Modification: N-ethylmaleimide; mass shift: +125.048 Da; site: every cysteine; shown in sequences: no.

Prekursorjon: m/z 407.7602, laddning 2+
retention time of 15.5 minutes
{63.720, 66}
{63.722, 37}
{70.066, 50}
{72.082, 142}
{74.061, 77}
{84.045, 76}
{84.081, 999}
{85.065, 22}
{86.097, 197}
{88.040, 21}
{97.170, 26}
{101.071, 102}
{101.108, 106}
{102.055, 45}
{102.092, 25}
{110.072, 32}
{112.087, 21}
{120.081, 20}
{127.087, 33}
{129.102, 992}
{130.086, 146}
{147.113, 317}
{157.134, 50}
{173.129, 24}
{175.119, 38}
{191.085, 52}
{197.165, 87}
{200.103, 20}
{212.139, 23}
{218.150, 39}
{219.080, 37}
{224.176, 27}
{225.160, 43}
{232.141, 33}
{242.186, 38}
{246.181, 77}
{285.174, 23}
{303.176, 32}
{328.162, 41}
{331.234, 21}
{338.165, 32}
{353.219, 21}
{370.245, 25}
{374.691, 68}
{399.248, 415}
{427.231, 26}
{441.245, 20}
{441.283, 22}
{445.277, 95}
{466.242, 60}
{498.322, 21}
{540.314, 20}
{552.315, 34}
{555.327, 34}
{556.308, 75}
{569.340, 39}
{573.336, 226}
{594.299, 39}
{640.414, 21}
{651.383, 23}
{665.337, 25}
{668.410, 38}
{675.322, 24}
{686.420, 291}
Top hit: KLQAQVK (99%)
Chemical formula: C36H67N11O10; Calculated monoisotopic mass: 813.5072 Da; Mass error: -1.7 ppm; Intensity explained: 80%; Cleavages seen: 6 of 6; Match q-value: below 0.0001
What each peak is:
{63.720, 66} (?)
{63.722, 37} (?)
{70.066, 50} (?)
{72.082, 142} (immonium V)
{74.061, 77} (?)
{84.045, 76} (immonium Q-17)
{84.081, 999} (immonium K-17)
{85.065, 22} (?)
{86.097, 197} (immonium L/I)
{88.040, 21} (?)
{97.170, 26} (?)
{101.071, 102} (immonium Q)
{101.108, 106} (a1)
{102.055, 45} (?)
{102.092, 25} (?)
{110.072, 32} (?)
{112.087, 21} (?)
{120.081, 20} (?)
{127.087, 33} (?)
{129.102, 992} (y1-18)
{130.086, 146} (y1-17)
{147.113, 317} (y1)
{157.134, 50} (?)
{173.129, 24} (?)
{175.119, 38} (?)
{191.085, 52} (?)
{197.165, 87} (?)
{200.103, 20} (int. QA)
{212.139, 23} (b4-18(2+))
{218.150, 39} (?)
{219.080, 37} (?)
{224.176, 27} (b2-18)
{225.160, 43} (b2-17)
{232.141, 33} (?)
{242.186, 38} (b2)
{246.181, 77} (y2)
{285.174, 23} (b5(2+))
{303.176, 32} (?)
{328.162, 41} (int. QAQ)
{331.234, 21} (?)
{338.165, 32} (?)
{353.219, 21} (b3-17)
{370.245, 25} (b3)
{374.691, 68} (?)
{399.248, 415} (precursor-17(2+))
{427.231, 26} (int. QAQV)
{441.245, 20} (int. LQAQ)
{441.283, 22} (b4)
{445.277, 95} (y4)
{466.242, 60} (?)
{498.322, 21} (?)
{540.314, 20} (?)
{552.315, 34} (b5-17)
{555.327, 34} (?)
{556.308, 75} (y5-17)
{569.340, 39} (b5)
{573.336, 226} (y5)
{594.299, 39} (?)
{640.414, 21} (a6)
{651.383, 23} (b6-17)
{665.337, 25} (?)
{668.410, 38} (b6)
{675.322, 24} (?)
{686.420, 291} (y6)

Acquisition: The analysed material came from Drosophila melanogaster. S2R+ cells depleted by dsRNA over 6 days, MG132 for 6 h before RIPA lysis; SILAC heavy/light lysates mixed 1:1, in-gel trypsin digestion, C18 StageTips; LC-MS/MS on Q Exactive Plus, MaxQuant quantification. Sample details: strain: S2R+; material: cells; genotype: control knockdown (lacZ dsRNA). Digestion: trypsin. For these measurements the instrument was Q Exactive Plus and fragmentation was done by HCD.